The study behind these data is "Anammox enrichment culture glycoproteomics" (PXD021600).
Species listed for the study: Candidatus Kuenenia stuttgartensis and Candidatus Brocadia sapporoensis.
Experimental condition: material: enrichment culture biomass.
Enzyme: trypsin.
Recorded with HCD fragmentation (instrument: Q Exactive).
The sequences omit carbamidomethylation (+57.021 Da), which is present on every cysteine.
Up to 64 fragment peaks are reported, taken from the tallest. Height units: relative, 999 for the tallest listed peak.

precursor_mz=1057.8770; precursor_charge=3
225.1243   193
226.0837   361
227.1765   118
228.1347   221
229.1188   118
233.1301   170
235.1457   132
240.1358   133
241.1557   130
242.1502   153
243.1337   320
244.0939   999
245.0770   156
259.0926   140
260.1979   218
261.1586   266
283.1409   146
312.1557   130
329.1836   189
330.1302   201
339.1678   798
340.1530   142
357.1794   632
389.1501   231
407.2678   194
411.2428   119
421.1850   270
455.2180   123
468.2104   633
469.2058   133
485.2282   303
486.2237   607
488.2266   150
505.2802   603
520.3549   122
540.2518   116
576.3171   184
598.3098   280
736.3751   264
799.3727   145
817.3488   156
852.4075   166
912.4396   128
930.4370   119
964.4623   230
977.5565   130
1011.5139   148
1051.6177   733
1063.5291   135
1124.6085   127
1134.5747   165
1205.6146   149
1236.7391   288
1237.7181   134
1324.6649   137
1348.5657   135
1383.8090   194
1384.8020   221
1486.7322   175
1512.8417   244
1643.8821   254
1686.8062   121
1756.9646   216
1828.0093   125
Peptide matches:
1. EINEIAEEVGEMALMEFGKPYGTLLFLK (99%)
Mods: none; Error: +5.4 ppm; Intensity explained: 60%
Labelled peaks: 260.20: y2+ | 407.27: y3+ | 520.35: y4+ | 1051.62: y9+ | 1236.74: y11+ | 1383.81: y12+ | 1512.84: y13+ | 1643.88: y14+ | 1756.96: y15+ | 1828.01: y16+ | 243.13: b2+ | 357.18: b3+ | 486.22: b4+ | 799.37: b7+ | 225.12: b2-H2O+ | 339.17: b3-H2O+ | 340.15: b3-NH3+ | 468.21: b4-H2O+ | 329.18: a3+ | 226.08: internal NE-H2O | 227.18: internal LL | 228.13: internal IN | 229.12: internal EV | 244.09: internal NE | 259.09: internal EE | 261.16: internal LF | 330.13: internal AEE | 389.15: internal GEMA | 1384.80: y12+ iso1